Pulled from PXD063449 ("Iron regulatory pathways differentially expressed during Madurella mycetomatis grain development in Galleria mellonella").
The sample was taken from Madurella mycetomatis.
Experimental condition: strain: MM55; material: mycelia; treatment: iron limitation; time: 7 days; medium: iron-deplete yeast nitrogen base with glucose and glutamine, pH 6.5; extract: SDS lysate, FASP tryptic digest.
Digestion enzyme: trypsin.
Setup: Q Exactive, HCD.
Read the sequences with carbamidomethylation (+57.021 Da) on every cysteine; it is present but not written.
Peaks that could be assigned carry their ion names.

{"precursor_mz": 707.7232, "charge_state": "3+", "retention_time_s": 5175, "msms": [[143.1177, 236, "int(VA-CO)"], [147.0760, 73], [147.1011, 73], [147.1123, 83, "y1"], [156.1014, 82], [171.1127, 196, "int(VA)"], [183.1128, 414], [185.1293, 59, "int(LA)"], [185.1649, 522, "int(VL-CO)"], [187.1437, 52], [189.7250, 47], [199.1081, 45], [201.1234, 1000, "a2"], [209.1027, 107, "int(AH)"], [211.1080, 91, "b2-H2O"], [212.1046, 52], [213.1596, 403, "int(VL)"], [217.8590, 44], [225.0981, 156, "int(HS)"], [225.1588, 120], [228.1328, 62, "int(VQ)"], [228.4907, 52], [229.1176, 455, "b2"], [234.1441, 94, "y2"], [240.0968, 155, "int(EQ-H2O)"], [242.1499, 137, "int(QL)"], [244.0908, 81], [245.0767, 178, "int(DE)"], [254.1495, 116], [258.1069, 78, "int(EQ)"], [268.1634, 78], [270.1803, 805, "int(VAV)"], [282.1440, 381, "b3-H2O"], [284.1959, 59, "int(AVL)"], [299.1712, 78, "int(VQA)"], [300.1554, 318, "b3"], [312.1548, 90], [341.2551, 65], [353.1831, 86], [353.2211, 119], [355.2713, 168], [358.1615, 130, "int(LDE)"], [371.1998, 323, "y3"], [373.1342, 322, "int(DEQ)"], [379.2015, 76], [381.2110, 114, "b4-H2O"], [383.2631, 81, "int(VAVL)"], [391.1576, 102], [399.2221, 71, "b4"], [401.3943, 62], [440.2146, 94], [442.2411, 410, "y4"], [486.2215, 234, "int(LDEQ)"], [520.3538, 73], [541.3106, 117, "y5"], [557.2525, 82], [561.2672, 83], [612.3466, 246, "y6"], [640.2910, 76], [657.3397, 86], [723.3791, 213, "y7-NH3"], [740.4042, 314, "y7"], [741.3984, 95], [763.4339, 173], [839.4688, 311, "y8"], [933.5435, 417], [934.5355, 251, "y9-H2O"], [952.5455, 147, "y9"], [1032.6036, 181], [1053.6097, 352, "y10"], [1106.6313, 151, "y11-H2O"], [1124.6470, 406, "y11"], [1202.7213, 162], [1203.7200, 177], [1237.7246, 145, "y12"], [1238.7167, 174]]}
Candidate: EVAVLDEQLATLVQAVAHSK [confident, 99%]
Molecular formula: C93H157N25O31 | Calculated monoisotopic mass: 2120.1477 Da | Precursor error: +0.0 ppm | Matched intensity: 72% | Species: Madurella mycetomatis | Order taken from the database: E1-V2, L5-Q8